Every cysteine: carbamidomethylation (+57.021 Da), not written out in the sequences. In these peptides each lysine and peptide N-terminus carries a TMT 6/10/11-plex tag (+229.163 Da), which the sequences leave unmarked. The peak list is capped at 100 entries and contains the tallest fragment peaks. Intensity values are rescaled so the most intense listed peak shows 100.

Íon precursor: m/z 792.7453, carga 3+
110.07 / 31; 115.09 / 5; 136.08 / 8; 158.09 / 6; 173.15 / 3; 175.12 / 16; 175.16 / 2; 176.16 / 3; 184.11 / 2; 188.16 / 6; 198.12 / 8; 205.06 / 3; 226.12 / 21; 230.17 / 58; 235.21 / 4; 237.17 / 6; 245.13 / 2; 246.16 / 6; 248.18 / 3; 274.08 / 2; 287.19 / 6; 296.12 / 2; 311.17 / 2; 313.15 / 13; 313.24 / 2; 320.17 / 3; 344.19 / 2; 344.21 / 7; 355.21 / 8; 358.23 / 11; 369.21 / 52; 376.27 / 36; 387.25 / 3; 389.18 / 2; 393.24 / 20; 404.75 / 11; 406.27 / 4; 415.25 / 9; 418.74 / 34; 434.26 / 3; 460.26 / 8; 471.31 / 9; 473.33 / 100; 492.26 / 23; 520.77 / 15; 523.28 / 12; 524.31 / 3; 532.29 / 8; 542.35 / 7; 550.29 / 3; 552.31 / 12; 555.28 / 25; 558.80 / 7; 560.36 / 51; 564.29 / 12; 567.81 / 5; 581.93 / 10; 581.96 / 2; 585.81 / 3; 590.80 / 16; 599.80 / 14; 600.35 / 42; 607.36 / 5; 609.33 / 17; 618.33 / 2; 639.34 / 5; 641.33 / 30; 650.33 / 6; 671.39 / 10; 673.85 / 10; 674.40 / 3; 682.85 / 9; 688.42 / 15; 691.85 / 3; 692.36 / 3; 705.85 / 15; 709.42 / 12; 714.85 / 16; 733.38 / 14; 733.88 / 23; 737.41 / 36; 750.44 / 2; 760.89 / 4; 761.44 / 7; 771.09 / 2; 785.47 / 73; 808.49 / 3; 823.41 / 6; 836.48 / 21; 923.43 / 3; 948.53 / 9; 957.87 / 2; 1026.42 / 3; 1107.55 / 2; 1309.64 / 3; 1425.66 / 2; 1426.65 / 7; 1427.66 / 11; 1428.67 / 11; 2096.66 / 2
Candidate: QLEHVM(ox)GSATEYPQSPK 0.99
Modifications: oxidation on M6 | Chemical formula: C98[13C]8H168N24[15N]2O33S | Precursor error: -2.4 ppm | Bonds covered: 16 of 16 | Species: Mus musculus | Observed mass: 2375.214 Da
Ion assignments:
- y1, 376.27
- y2, 473.33
- y2^2, 237.17
- y3, 560.36
- y4, 688.42
- y5, 785.47
- y5^2, 393.24
- y6, 948.53
- b1, 358.23
- b2, 471.31
- b3, 600.35
- b4, 737.41
- b4^2, 369.21
- b5, 836.48
- b5^2, 418.74
- b6^2, 492.26
- b7^2, 520.77
- b8^2, 564.29
- b9^2, 599.80
- b10^2, 650.33
- b11^2, 714.85
- y3-H2O, 542.35
- y4-NH3, 671.39
- b8-H2O^2, 555.28
- b9-H2O^2, 590.80
- b10-H2O^2, 641.33
- b11-H2O^2, 705.85
- a4, 709.42
- a5, 808.49
- internal PQ-CO, 198.12
- internal M(ox)G, 205.06
- internal PQ, 226.12
- internal PQS, 313.15
- internal YPQ, 389.18
- H immonium, 110.07
- Y immonium, 136.08
- tag ion, 230.17

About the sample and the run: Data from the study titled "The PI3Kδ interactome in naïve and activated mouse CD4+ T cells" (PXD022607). The analysed material came from Mus musculus. Sample conditions: material: CD4+ T cell blasts; extract: streptavidin affinity purification; mixed: p110δ-AviTag vs control pull-down, unstimulated vs TCR-stimulated. For digestion, trypsin was used. The peptide ions were fragmented by HCD; the mass spectrometer was Q Exactive Plus.